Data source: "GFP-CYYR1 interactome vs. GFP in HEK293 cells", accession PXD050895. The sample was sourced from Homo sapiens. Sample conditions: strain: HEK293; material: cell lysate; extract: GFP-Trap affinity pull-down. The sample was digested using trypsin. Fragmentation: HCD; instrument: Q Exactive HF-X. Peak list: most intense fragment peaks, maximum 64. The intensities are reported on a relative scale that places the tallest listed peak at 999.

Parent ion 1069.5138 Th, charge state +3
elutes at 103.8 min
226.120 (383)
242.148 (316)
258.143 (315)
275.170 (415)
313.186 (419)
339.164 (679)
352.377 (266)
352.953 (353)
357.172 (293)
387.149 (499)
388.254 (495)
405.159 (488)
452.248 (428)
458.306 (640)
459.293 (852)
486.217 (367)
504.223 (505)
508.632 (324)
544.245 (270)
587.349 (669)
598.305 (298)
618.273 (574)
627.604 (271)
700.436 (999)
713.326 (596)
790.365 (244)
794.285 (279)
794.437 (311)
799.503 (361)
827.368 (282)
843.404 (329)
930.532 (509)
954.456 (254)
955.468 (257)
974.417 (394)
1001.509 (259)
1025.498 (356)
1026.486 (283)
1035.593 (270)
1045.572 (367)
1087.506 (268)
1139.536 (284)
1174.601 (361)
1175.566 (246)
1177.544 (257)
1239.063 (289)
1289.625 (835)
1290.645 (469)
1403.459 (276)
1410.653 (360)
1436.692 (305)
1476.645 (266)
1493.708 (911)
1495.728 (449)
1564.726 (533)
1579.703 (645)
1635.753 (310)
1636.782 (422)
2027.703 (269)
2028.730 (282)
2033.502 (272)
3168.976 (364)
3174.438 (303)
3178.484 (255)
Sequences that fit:
#1 STSEVNPQMLQDLQAAGFDEDMVIQALQK - almost certain, 99%
Elemental formula: C136H220N36O49S2
Monoisotopic mass: 3205.5271 Da
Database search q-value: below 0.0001
Annotated peaks: 275.170 y2 | 388.254 y3 | 459.293 y4 | 587.349 y5 | 700.436 y6 | 799.503 y7 | 930.532 y8 | 1045.572 y9 | 1174.601 y10 | 1289.625 y11 | 1436.692 y12 | 1493.708 y13 | 405.159 b4 | 504.223 b5 | 618.273 b6 | 974.417 b9 | 1087.506 b10 | 258.143 y2-17 | 387.149 b4-18 | 486.217 b5-18 | 242.148 internal LQ | 313.186 internal LQA | 357.172 internal LQD | 713.326 internal PQMLQD